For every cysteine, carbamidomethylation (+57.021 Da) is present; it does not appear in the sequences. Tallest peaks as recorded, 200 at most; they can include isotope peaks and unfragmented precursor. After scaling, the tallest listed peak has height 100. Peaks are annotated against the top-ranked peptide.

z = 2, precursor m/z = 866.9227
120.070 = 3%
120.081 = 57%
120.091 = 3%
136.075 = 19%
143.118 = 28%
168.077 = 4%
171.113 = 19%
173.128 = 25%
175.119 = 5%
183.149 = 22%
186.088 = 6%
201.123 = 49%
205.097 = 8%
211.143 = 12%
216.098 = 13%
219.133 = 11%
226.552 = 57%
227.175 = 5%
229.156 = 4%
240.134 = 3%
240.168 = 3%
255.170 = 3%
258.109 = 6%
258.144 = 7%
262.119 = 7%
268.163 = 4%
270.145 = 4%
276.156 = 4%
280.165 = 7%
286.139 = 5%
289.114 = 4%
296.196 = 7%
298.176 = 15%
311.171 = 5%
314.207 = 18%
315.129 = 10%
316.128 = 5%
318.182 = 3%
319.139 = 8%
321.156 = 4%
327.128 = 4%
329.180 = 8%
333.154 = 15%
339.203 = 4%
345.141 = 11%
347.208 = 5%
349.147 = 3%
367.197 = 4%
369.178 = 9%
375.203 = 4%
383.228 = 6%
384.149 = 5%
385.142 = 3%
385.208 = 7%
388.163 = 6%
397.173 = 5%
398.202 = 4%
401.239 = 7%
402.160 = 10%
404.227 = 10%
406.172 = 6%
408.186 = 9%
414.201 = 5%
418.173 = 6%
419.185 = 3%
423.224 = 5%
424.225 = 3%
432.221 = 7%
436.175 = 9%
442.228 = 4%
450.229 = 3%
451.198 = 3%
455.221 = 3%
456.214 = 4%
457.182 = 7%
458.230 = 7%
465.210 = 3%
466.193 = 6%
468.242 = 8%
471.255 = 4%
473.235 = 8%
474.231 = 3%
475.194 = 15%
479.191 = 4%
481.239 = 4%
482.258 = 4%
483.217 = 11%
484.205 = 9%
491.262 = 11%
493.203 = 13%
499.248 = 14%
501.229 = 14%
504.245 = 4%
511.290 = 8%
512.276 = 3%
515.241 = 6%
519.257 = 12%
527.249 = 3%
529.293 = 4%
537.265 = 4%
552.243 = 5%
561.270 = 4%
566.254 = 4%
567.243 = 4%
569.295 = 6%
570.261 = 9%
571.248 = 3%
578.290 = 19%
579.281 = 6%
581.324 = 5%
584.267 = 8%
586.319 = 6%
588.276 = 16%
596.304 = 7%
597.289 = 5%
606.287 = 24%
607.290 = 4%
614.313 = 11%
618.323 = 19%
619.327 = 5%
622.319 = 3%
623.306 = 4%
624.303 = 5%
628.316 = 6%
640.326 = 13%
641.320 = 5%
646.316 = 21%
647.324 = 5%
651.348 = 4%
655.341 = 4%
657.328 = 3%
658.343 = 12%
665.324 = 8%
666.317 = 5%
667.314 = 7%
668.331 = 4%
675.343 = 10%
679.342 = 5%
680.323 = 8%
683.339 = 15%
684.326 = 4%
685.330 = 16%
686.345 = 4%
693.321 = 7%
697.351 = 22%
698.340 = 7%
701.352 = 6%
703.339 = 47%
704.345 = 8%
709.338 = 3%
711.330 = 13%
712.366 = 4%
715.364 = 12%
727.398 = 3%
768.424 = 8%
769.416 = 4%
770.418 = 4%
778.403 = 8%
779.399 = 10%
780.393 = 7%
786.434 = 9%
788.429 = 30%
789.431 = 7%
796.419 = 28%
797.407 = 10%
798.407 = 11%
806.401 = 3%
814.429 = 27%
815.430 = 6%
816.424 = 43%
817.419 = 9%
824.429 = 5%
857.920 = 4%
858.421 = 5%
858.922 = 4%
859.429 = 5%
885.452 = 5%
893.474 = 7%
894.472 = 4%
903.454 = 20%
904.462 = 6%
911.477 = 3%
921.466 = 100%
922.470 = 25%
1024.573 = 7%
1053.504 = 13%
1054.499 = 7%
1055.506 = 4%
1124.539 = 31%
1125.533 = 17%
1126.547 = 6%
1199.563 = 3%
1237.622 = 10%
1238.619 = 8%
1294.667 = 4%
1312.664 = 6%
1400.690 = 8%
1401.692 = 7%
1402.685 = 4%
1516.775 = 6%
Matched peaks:
120.081,imm. F
136.075,imm. Y
168.077,b2-H2O
175.119,y1
186.088,b2
321.156,y2-NH3
333.154,b3
479.191,b4-NH3
527.249,y8^2+
651.348,y5
780.393,y6
857.920,precursor-H2O^2+
858.421,precursor-NH3^2+
858.922,precursor-NH3^2+ isotope
859.429,precursor-NH3^2+ 2nd isotope
893.474,y7
894.472,y7 isotope
1053.504,y8
1054.499,y8 isotope
1055.506,y8 2nd isotope
1124.539,y9
1125.533,y9 isotope
1126.547,y9 2nd isotope
1237.622,y10
1238.619,y10 isotope
1400.690,y11
1401.692,y11 isotope
1402.685,y11 2nd isotope
Possible peptides:
* QGFYIACLEEIAYR - fairly confident
Modifications: only the fixed ones
Formula: C79H117N19O23S
Intensity explained: 14%
Bonds covered: 9 of 13
Protein match: Glucose-1-phosphate thymidylyltransferase (rfbA, A0ABX5QUS9)
Residues: 244-257
Organism: Fervidobacterium changbaicum

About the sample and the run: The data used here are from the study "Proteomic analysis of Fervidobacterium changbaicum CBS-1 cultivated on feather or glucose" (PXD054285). The sample is from Fervidobacterium changbaicum. The sample: strain: CBS-1; genome: CP026721. The enzyme used for digestion was trypsin. MS/MS acquired on Orbitrap Exploris 480.